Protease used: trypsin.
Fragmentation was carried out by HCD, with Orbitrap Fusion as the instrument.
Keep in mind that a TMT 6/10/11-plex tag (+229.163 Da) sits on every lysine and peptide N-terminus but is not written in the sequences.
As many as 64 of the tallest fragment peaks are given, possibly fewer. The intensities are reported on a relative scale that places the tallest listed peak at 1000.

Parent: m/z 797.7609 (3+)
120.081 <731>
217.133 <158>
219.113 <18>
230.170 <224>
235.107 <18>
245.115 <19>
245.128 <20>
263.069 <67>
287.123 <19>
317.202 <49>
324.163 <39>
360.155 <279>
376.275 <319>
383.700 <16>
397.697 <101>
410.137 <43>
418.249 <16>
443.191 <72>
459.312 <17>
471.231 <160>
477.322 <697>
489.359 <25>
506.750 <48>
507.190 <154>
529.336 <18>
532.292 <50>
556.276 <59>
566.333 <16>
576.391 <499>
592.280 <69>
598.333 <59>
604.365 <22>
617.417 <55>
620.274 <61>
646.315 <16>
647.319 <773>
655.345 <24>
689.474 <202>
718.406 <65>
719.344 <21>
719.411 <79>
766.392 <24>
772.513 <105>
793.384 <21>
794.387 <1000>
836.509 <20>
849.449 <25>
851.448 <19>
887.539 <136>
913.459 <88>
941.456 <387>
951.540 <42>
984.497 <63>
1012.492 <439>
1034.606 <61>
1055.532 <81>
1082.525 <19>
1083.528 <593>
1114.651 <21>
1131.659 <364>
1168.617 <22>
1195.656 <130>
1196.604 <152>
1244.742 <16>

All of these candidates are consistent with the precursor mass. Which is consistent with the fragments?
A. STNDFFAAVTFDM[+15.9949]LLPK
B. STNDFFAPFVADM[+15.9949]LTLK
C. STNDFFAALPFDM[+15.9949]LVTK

Option C: STNDFFAALPFDM[+15.9949]LVTK. The number of matched b and y ions is 9 for A, 9 for B and 17 for C.

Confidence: 99%
What each peak is: 794.387 [b(5)]; 647.319 [b(4)]; 120.081 [Imm-F]; 477.322 [y(2)]; 1083.528 [b(8)]; 576.391 [y(3)]; 1012.492 [b(7)]; 941.456 [b(6)]; 1131.659 [y(8)-CH4SO]; 376.275 [y(1)]; 360.155 [internal PFD]; 230.170 [whole tag]; 689.474 [y(4)]; 217.133 [internal PF-CO]; 507.190 [internal PFDM[+15.9949]]; 1196.604 [b(9)]; 887.539 [y(6)-CH4SO]; 1195.656 [y(8)]; 772.513 [y(5)-CH4SO]; 913.459 [a(6)]; 1055.532 [a(8)]; 263.069 [internal DM[+15.9949]]; 984.497 [a(7)]; 620.274 [internal PFDM[+15.9949]L]; 1034.606 [y(7)-CH4SO]; 598.333 [y(8)++]; 532.292 [b(3)]; 317.202 [b(1)]; 410.137 [internal FDM[+15.9949]]; 951.540 [y(6)]; 766.392 [a(5)]; 1168.617 [a(9)]; 719.344 [internal PFDM[+15.9949]LV]; 836.509 [y(5)]; 245.128 [internal PF]; 219.113 [internal FA]; 459.312 [y(2)-H2O]; 418.249 [b(2)]; 1244.742 [y(9)-CH4SO]; 566.333 [y(8)-CH4SO++]